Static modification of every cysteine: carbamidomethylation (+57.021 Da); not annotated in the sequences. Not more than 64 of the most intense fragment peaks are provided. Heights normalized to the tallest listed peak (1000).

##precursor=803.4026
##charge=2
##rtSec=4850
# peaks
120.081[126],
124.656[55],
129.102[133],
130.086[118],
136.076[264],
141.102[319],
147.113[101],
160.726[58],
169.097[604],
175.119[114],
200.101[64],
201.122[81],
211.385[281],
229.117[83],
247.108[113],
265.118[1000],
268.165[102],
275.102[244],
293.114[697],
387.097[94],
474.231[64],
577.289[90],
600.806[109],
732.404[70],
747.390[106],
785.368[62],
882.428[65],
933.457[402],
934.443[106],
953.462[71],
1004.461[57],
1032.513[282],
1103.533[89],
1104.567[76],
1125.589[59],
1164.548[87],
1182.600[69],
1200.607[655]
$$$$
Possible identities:
- EYIPAVGEGIEEATK: near certain, 99%
Modified residues: none
Molecular formula: C71H112N16O26
Monoisotopic mass: 1604.7934 Da
Intensity explained: 74%
Bonds covered: 7 of 14
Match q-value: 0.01
Order not shown by the fragments: E1-Y2, P4-A5, G7-E8, G9-I10, E11-T14
Assignments: 129.102 is y1-H2O, 130.086 is y1-NH3, 136.076 is imm Y, 141.102 is internal-PA-CO, 147.113 is y1, 169.097 is internal-PA, 265.118 is a2, 268.165 is internal-PAV, 275.102 is b2-H2O, 293.114 is b2, 577.289 is y5, 600.806 is y12^2+, 747.390 is y7, 933.457 is y9, 1032.513 is y10, 1182.600 is y12-H2O, 1200.607 is y12

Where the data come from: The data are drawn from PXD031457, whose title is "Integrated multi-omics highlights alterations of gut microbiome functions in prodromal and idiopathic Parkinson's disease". Sample details: organism: human gut metagenome; material: feces. Proteolysis was carried out with trypsin. MS used: Q Exactive HF.